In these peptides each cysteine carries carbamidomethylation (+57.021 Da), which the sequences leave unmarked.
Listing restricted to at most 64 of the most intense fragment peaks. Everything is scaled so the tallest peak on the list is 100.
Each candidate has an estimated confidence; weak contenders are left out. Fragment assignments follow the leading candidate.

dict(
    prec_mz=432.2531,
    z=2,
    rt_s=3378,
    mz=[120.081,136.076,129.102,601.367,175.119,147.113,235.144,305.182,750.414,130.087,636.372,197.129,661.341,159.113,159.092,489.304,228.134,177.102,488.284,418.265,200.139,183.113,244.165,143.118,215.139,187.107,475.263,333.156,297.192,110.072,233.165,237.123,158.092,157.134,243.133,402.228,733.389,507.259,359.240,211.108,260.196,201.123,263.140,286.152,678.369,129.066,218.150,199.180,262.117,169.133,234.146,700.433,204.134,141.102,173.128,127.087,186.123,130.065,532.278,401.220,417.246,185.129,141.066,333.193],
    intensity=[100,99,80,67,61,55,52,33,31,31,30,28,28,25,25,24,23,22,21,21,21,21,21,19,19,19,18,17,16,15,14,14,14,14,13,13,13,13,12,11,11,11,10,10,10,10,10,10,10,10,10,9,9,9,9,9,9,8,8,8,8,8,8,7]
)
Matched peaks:
y1 +K	147.113
y2 +A	218.150
y3 +S	305.182
y4 +I	418.265
y5 +A	489.304
y6 +F	636.372
y7 +N	750.414
b2 +IN	228.134
y1-H2O	129.102
y1-NH3	130.087
y2-NH3	201.123
y7-NH3	733.389
b2-NH3	211.108
a2	200.139
internal NFA	333.156
Imm-F	120.081
Proposed peptides:
#1 INFAISAK (99%)
Mods: none
Formula: C40H66N10O11
Precursor mass error: +0.5 ppm
Matched intensity: 37%
Bond coverage: 7 of 7
Protein: Xaa-Pro dipeptidase (GEV33_007111, A0A8J6HBC0)
Organism: Tenebrio molitor
Observed mass: 862.492 Da

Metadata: The origin of the sample is Tenebrio molitor. Experimental condition: material: ovary; time: 1 days post-eclosion. Proteins were subjected to digestion with trypsin. Instrument: Q Exactive HF (fragmentation by HCD).